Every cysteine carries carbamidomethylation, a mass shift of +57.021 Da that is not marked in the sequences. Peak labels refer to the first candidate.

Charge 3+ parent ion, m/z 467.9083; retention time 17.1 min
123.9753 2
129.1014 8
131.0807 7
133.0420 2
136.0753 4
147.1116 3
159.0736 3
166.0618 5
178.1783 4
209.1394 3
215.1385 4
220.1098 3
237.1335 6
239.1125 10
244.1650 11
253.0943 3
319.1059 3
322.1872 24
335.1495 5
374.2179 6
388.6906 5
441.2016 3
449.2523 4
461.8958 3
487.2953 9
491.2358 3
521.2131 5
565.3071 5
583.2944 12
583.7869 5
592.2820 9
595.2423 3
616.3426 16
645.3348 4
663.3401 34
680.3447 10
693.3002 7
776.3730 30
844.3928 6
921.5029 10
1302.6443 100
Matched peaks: 322.1872 is y2; 565.3071 is y4; 680.3447 is y5; 921.5029 is y7; 583.2944 is y9²⁺; 1302.6443 is y10; 237.1335 is b2; 209.1394 is a2; 253.0943 is int HD
Peptide: VHDELKDKDFR (99%)
Elemental formula: C61H96N18O20 | Error: -1.3 ppm | Explained intensity: 43% | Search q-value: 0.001 | Protein match: Proteasome subunit alpha type-3 (Prosalpha7, Q9V5C6) | Order not shown by the fragments: D3-E4, L5-K6, K8-D9, F10-R11

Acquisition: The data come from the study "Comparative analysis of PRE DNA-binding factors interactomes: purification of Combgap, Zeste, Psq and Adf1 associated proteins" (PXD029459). Sample from Drosophila melanogaster. Experimental condition: strain: S2 cells; material: nuclear extract; extract: immunoprecipitation eluate. The protein sample was treated with trypsin for digestion. Acquisition was done on Orbitrap Fusion Lumos.